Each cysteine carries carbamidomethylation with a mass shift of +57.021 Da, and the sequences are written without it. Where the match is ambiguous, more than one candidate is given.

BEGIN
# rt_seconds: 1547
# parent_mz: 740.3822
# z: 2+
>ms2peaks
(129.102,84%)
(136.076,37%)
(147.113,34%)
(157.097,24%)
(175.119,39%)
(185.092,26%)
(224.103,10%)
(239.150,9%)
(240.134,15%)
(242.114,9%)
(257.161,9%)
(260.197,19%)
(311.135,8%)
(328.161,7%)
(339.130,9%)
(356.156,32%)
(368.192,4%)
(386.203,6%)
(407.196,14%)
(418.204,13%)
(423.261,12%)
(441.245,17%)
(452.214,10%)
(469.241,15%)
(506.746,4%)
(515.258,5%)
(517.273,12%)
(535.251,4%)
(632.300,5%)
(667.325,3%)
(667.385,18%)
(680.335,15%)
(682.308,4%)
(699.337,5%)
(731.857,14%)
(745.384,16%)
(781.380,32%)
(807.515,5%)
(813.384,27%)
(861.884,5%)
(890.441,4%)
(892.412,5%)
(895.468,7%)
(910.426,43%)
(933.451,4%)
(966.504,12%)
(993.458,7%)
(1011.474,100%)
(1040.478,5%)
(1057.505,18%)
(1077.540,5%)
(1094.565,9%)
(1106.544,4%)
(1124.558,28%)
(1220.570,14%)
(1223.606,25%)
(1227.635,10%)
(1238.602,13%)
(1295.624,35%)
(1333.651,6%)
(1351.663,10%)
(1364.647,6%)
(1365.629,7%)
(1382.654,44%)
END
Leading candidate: KQEQANNPFYIK - secure
PTMs: none; Mass error: -1.3 ppm; Intensity explained: 39%; Backbone bonds with an ion: 10 of 11; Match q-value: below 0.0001; Protein's organism: Homo sapiens; Precursor neutral mass: 1478.750 Da; Residues the ladder does not order: P8-F9
Peak assignments:
129.10 → y1-H2O
136.08 → Y immonium
147.11 → y1
813.38 → b7
1223.61 → y10
260.20 → y2
667.39 → y5
1057.51 → b9
240.13 → b2-NH3
407.20 → b7++
1220.57 → b10
966.50 → y8
423.26 → y3
1351.66 → y11
1094.57 → y9
257.16 → b2
239.15 → b2-H2O
895.47 → y7
386.20 → b3
1333.65 → b11
699.34 → b6
1077.54 → y9-NH3
1040.48 → b9-NH3
368.19 → b3-H2O
667.33 → b11++

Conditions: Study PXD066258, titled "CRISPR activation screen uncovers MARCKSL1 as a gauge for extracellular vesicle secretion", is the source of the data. The biological source of the sample is Homo sapiens. For digestion, trypsin was used. The fragmentation method was HCD.